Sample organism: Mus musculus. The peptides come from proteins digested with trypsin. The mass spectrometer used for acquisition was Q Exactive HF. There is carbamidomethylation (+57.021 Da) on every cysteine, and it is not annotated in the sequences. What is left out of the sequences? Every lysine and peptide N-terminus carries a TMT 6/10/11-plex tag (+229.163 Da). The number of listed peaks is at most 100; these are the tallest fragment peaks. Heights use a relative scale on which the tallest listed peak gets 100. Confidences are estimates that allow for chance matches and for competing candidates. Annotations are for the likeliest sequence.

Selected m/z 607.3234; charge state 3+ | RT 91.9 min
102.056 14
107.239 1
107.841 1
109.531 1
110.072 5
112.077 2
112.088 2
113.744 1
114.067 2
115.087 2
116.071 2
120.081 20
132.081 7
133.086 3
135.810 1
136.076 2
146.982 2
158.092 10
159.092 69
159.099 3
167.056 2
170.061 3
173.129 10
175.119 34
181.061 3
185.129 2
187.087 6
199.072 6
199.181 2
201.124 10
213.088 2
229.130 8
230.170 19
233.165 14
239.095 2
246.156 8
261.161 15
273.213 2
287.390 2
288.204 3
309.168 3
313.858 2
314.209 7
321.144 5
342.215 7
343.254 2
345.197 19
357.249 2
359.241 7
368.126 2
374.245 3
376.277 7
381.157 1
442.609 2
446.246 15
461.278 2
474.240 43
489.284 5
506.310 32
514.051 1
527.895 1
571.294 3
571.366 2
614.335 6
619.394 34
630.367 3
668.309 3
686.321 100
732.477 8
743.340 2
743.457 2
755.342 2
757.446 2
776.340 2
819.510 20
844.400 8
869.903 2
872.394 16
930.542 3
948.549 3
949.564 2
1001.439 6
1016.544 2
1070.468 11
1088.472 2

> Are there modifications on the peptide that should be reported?
None to report.

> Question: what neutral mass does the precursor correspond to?
1818.948 Da, found by subtracting 1.00728 from the m/z and multiplying the difference by 3.

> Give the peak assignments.
175.119: y1
246.156: y2
359.241: y3
506.310: y4
619.394: y5
732.477: y6
819.510: y7
948.549: y8
345.197: b1
474.240: b2
571.294: b3
686.321: b4
872.394: b5
1001.439: b6
1088.472: b7
158.092: y1-17
229.130: y2-17
342.215: y3-17
489.284: y4-17
930.542: y8-18
668.309: b4-18
1070.468: b7-18
446.246: a2
844.400: a5
173.129: int. SL-28
185.129: int. LA
201.124: int. SL
213.088: int. PD
233.165: int. IF-28
261.161: int. IF
314.209: int. SLI
374.245: int. LIF
461.278: int. SLIF
102.056: Imm-E
112.088: Imm-R-17
120.081: Imm-F
159.092: Imm-W
230.170: whole tag

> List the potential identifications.
DEPDWESLIFLAR
ID confidence: 99%
Next best: n/a

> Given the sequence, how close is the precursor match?
Since the calculated m/z is 607.3191, the error works out to +7.1 ppm.

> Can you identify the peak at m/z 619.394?
The peak at m/z 619.394 is assigned to y5, which represents the last 5 residues (IFLAR), charge 1+.